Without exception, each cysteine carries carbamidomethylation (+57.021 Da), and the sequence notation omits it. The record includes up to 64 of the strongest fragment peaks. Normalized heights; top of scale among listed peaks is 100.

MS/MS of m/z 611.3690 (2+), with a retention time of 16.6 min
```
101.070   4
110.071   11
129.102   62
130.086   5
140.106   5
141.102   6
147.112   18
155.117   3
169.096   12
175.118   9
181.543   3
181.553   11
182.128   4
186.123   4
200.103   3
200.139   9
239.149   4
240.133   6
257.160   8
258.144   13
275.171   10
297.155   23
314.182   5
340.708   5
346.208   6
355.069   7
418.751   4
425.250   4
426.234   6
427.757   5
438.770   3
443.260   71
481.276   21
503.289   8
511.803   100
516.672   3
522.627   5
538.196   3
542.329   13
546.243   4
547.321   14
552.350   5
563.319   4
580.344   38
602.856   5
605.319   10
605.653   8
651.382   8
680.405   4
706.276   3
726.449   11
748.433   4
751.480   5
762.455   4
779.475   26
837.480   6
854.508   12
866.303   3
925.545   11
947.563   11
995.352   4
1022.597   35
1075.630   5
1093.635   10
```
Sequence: KAPAQK(prop)VPAQK 90%
Modifications: propionylation on K6
Chemical formula: C55H96N16O15
Theoretical neutral mass: 1220.7241 Da
From protein: Large ribosomal subunit protein eL14 (RPL14, P50914)
Residues: 172-182
Taxon: Homo sapiens
Order not shown by the fragments: none
Annotated peaks:
mz,ion
147.112,y1
275.171,y2
346.208,y3
443.260,y4
542.329,y5
726.449,y6
854.508,y7
427.757,y7++
925.545,y8
1022.597,y9
511.803,y9++
1093.635,y10
547.321,y10++
200.139,b2
680.405,b6
340.708,b6++
779.475,b7
438.770,b8++
947.563,b9
1075.630,b10
129.102,y1-H2O
130.086,y1-NH3
257.160,y2-H2O
258.144,y2-NH3
425.250,y4-H2O
426.234,y4-NH3
837.480,y7-NH3
503.289,y9-NH3++
182.128,b2-H2O
240.133,b5-NH3++
762.455,b7-NH3
751.480,a7
602.856,prec-NH3++
141.102,AP-CO internal
169.096,AP internal
200.103,AQ internal
297.155,PAQ internal
481.276,PAQK(prop) internal
580.344,PAQK(prop)V internal
101.070,imm Q

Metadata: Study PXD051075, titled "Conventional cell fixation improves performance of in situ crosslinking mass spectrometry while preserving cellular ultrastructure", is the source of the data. Organisms in this study: Escherichia coli and Homo sapiens. Proteolysis: trypsin. Measured on Orbitrap Eclipse (HCD).